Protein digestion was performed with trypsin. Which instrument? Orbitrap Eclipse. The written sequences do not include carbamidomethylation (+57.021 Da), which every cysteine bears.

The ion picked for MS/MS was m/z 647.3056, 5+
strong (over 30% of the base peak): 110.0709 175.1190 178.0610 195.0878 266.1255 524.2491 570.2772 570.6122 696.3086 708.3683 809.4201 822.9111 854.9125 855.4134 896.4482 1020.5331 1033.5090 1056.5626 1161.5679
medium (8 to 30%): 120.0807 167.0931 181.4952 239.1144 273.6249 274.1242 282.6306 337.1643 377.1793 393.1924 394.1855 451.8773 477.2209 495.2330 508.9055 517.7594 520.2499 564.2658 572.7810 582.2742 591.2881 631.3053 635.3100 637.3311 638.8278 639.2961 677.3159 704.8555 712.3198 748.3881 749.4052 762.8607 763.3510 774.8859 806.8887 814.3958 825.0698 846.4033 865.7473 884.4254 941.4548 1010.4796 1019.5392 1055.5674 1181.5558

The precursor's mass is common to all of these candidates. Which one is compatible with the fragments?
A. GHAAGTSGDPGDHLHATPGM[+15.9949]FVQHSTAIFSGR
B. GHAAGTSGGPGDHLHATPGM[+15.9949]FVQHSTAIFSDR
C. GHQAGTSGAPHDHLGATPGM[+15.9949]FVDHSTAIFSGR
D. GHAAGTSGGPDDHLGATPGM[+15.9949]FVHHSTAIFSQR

Choose B, GHAAGTSGGPGDHLHATPGM[+15.9949]FVQHSTAIFSDR. Counting the matched b and y ions gives 9 for A, 24 for B, 8 for C and 11 for D.

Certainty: near certain
Peak labels: imm H at 110.0709 | imm F at 120.0807 | a2 at 167.0931 | y1 at 175.1190 | b2 at 195.0878 | b6-H2O^2 at 239.1144 | b3 at 266.1255 | b7-H2O^2 at 282.6306 | b4 at 337.1643 | y3 at 377.1793 | b5 at 394.1855 | b6-H2O at 477.2209 | b6 at 495.2330 | b17^3 at 508.9055 | internal-PGDHL at 520.2499 | y4 at 524.2491 | y15^3 at 570.2772 | y15^3+i at 570.6122 | y10-NH3^2 at 572.7810 | b7 at 582.2742 | y5 at 637.3311 | b8 at 639.2961 | b9 at 696.3086 | y6 at 708.3683 | b16^2 at 712.3198 | b17^2 at 762.8607 | y7 at 809.4201 | y15-CH4SO^2 at 822.9111 | y23^3 at 846.4033 | y15^2 at 854.9125 | y15^2+i at 855.4134 | y25^3 at 884.4254 | y8 at 896.4482 | y9 at 1033.5090 | y10 at 1161.5679